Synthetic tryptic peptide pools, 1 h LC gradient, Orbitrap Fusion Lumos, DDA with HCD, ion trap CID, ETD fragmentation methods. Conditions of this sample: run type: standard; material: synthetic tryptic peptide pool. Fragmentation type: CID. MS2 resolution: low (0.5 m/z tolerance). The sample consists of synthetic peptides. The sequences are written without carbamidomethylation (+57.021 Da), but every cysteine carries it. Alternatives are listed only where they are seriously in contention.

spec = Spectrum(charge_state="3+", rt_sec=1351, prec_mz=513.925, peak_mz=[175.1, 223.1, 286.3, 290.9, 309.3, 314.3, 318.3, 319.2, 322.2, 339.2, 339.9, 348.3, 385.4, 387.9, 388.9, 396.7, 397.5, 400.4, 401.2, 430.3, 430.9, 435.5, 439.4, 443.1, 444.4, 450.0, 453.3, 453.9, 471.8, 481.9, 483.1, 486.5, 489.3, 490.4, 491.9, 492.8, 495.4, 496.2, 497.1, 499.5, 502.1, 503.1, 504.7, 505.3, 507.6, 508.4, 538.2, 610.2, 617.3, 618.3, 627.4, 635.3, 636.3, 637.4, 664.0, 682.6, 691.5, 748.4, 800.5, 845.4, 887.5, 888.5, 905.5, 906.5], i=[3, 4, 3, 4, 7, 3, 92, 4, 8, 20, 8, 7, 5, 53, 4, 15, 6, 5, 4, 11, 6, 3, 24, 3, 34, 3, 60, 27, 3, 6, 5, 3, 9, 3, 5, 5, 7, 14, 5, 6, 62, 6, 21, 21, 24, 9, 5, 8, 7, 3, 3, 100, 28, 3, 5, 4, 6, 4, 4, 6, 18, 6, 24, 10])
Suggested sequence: EGTRGPPPLPTDM[+15.9949]R [very strong]
Chemical formula: C64H106N20O22S; Intensity explained: 64%; Precursor neutral mass: 1538.753 Da; Order not fixed by the main ion series: E1-R4, G5-P6, T11-D12
Ion assignments: 175.1 [y1], 322.2 [y2], 538.2 [y4], 635.3 [y5], 318.3 [y5++], 748.4 [y6], 845.4 [y7], 471.8 [y8++], 444.4 [b4], 348.3 [b7++], 396.7 [b8++], 905.5 [b9], 453.3 [b9++], 502.1 [b10++], 617.3 [y5-H2O], 339.2 [b7-H2O++], 387.9 [b8-H2O++], 887.5 [b9-H2O], 636.3 [y5 isotope], 888.5 [b9-H2O isotope], 906.5 [b9 isotope]